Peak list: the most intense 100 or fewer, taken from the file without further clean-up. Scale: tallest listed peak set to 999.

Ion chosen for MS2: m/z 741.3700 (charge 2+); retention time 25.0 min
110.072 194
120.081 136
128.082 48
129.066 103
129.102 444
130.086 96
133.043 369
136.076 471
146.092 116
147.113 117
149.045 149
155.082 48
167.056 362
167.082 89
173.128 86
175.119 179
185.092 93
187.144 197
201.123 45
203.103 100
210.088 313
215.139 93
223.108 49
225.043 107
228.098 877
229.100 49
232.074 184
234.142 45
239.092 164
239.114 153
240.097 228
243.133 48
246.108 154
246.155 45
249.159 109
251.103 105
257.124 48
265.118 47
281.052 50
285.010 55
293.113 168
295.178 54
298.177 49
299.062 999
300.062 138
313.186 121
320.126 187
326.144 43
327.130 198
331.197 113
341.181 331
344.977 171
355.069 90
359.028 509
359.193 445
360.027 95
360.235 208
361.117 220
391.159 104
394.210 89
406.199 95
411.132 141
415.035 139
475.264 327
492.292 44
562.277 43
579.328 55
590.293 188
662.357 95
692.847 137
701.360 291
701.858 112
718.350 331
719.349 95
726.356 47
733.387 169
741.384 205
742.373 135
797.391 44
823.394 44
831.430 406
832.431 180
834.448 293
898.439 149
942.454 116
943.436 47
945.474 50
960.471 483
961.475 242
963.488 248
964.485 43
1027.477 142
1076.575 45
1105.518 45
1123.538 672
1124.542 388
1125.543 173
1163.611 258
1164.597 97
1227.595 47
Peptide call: [Carbamyl]-TTIYEIQDDRGK [good, 90%]
Modifications: carbamylation on the N-terminus
Molecular formula: C62H100N18O24
Mass error: +6.5 ppm
Species: Homo sapiens
Measured neutral mass: 1480.725 Da
Order not shown by the fragments: T1-T2, R10-G11
Annotated peaks: 228.10 (b2-H2O+), 1123.54 (y9+), 960.47 (y8+), 136.08 (Y immonium), 359.19 (b3+), 129.10 (y1-H2O+), 831.43 (y7+), 1124.54 (y9+ M+1), 718.35 (y6+), 341.18 (b3-H2O+), 475.26 (y4+), 961.48 (y8+ M+1), 360.24 (y3+), 590.29 (y5+), 832.43 (y7+ M+1), 1125.54 (y9+ M+2), 246.11 (b2+), 147.11 (y1+), 942.45 (y8-H2O+), 331.20 (a3+), 130.09 (y1-NH3+), 406.20 (IYE internal), 719.35 (y6+ M+1), 229.10 (b2-H2O+ M+1), 1105.52 (y9-H2O+), 562.28 (y9++)

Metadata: Biological source: Homo sapiens. The sample: material: lung tissue; clinical group: lung squamous cell carcinoma tumor; method: label-free LC-MS/MS, Q Exactive, basic reversed-phase fractionation; fraction: bRPLC fraction 01. The proteins were cleaved with trypsin. The fragments were produced by HCD.